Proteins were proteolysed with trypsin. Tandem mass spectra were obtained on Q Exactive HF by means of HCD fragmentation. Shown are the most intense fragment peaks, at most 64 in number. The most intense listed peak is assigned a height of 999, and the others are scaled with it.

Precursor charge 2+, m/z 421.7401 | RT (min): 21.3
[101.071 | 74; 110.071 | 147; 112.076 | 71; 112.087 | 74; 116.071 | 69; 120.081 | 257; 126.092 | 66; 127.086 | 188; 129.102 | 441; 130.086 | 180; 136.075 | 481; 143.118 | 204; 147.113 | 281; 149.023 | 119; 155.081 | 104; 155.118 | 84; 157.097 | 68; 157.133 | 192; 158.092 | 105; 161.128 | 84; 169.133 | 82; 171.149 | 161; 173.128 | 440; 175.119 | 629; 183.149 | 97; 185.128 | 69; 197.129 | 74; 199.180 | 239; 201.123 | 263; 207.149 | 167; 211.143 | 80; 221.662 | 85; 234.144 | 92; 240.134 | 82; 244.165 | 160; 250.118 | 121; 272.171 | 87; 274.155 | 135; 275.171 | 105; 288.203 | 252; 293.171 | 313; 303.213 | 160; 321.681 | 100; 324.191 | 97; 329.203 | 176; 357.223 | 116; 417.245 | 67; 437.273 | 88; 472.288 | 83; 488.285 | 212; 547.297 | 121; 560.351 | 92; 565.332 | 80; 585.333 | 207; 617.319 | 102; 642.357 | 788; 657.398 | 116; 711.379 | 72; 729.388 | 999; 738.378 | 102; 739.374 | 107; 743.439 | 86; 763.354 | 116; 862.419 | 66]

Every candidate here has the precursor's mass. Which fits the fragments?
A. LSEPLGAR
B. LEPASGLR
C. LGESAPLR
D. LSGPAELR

D, peptide LSGPAELR.

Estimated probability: 99%
Labelled peaks: 175.119 is y1, 288.203 is y2, 417.245 is y3, 488.285 is y4, 585.333 is y5, 293.171 is y5^2, 642.357 is y6, 321.681 is y6^2, 729.388 is y7, 201.123 is b2, 158.092 is y1-NH3, 711.379 is y7-H2O, 240.134 is b3-H2O, 173.128 is a2, 127.086 is internal GP-CO, 155.081 is internal GP, 112.087 is imm(R-NH3)